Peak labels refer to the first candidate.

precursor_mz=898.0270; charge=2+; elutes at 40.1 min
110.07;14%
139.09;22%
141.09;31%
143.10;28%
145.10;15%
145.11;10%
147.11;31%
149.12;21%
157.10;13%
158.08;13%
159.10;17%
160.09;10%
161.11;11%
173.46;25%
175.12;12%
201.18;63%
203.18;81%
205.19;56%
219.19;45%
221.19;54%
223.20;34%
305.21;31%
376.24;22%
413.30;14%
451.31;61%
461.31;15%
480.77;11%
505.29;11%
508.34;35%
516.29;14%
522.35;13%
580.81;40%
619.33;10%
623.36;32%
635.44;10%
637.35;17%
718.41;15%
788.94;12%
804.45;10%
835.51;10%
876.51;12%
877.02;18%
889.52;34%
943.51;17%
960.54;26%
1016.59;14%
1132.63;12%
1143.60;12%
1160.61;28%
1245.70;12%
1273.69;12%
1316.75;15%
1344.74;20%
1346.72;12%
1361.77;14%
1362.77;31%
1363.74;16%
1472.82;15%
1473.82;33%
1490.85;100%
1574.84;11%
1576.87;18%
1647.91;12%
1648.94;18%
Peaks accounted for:
305.21  tag ion
451.31  y1
461.31  b1
480.77  b5 2+
516.29  b6 2+
522.35  y2
580.81  b7 2+
635.44  y3
637.35  b8 2+
718.41  b3
835.51  y5
889.52  precursor-NH3 2+
943.51  b5-NH3
960.54  b5
1143.60  b7-NH3
1160.61  b7
1245.70  a8
1273.69  b8
1344.74  b9
First choice: [+304.2054]-RQELEAELAK[+304.2054]
Est. probability: 0.99
Other possibilities: nothing close
Theoretical neutral mass: 1794.0461 Da
Precursor error: -3.7 ppm
Bonds covered: 7 of 9
Observed mass: 1794.039 Da
Order taken from the database: Q2-E3, L4-E5

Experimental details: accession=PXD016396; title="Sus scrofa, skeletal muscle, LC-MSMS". Sample source (organism): Sus scrofa domesticus. Recorded for this sample: run type: fraction series; strain: Duroc x Landrace x Large White crossbred; material: longissimus dorsi skeletal muscle; multiplexed diets: control (1.31% lysine), lysine deficiency (0.83% lysine), lysine rescue, pooled reference; fraction: 8. The proteins were cleaved with trypsin. Peptides were fragmented with HCD and the spectra were recorded on Orbitrap Fusion.